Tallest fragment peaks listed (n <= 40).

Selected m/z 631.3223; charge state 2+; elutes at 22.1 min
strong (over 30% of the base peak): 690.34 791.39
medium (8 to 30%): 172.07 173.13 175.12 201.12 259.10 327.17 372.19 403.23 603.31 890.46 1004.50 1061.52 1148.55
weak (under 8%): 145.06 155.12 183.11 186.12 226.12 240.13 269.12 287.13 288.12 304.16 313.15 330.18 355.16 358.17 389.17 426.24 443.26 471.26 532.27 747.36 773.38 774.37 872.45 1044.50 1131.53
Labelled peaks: 175.12 -> y_1 +R, 304.16 -> y_2 +E, 403.23 -> y_3 +V, 532.27 -> y_4 +E, 603.31 -> y_5 +A, 690.34 -> y_6 +S, 791.39 -> y_7 +T, 890.46 -> y_8 +V, 1004.50 -> y_9 +N, 1061.52 -> y_10 +G, 1148.55 -> y_11 +S, 201.12 -> b_2 +LS, 372.19 -> b_4 +GN, 471.26 -> b_5 +V, 287.13 -> y_2-NH3, 773.38 -> y_7-H2O, 774.37 -> y_7-NH3, 872.45 -> y_8-H2O, 1044.50 -> y_10-NH3, 1131.53 -> y_11-NH3, 183.11 -> b_2-H2O, 240.13 -> b_3-H2O, 355.16 -> b_4-NH3, 173.13 -> a_2, 443.26 -> a_5, 145.06 -> int. SG, 172.07 -> int. GN, 259.10 -> int. SGN, 288.12 -> int. SAE, 358.17 -> int. SGNV, 389.17 -> int. TSAE
Best hit: LSGNVTSAEVER
Match confidence: 0.99
Modified residues: none; Molecular formula: C51H88N16O21; Matched intensity: 89%; Bonds covered: 11 of 11; Protein: mitochondrial processing peptidase (MMYC01_208510, A0A175VUV3); Residues: 375-386; Order not fixed by the main ion series: none

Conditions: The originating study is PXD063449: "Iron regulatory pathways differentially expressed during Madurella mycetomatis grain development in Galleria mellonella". The analysed material came from Madurella mycetomatis. Conditions of this sample: strain: MM55; material: mycelia; treatment: iron limitation; time: 7 days; medium: iron-deplete yeast nitrogen base with glucose and glutamine, pH 6.5; extract: SDS lysate, FASP tryptic digest. The proteins underwent trypsin digestion. Recorded with HCD fragmentation (instrument: Q Exactive).